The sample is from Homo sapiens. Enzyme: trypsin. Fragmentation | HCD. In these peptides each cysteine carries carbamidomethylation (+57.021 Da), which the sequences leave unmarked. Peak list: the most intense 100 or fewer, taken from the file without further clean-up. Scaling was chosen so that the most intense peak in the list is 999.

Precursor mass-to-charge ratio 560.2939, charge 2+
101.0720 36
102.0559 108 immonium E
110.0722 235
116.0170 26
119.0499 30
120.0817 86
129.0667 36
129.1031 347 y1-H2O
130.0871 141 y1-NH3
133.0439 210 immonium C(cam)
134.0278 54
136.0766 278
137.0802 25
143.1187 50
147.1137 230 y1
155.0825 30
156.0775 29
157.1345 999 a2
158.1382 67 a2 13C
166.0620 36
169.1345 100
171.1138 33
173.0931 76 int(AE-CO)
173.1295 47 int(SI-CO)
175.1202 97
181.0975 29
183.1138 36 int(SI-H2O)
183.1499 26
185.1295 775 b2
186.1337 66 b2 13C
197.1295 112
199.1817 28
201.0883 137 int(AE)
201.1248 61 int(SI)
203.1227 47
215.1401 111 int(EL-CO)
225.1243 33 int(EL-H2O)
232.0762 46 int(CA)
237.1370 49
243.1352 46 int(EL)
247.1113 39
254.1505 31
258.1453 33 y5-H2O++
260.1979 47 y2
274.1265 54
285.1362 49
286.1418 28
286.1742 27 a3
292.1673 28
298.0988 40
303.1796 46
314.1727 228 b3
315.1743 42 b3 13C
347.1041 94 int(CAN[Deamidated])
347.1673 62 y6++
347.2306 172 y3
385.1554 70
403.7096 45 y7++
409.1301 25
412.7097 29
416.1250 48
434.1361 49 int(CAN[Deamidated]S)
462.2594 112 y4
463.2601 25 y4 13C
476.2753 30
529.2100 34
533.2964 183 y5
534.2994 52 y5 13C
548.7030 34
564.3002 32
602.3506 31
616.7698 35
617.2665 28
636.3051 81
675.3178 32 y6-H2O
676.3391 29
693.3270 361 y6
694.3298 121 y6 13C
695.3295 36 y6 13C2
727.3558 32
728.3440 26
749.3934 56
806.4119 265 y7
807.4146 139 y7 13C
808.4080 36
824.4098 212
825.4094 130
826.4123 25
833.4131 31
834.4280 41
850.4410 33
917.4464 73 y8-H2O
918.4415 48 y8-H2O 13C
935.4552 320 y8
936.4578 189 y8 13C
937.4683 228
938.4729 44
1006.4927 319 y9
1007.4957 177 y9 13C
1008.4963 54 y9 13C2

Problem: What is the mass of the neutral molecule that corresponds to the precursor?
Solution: Take the m/z, subtract 1.00728, multiply what remains by 2, and you get 1118.573 Da.

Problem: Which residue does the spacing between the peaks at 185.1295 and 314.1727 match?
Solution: The spacing of 129.0432 matches glutamate (E), whose residue mass is 129.0426.

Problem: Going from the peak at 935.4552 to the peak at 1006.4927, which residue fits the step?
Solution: Spacing 71.0375 -> alanine (A), residue mass 71.0371.

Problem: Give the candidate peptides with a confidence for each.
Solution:
* IAELCAN[Deamidated]SIK | 0.99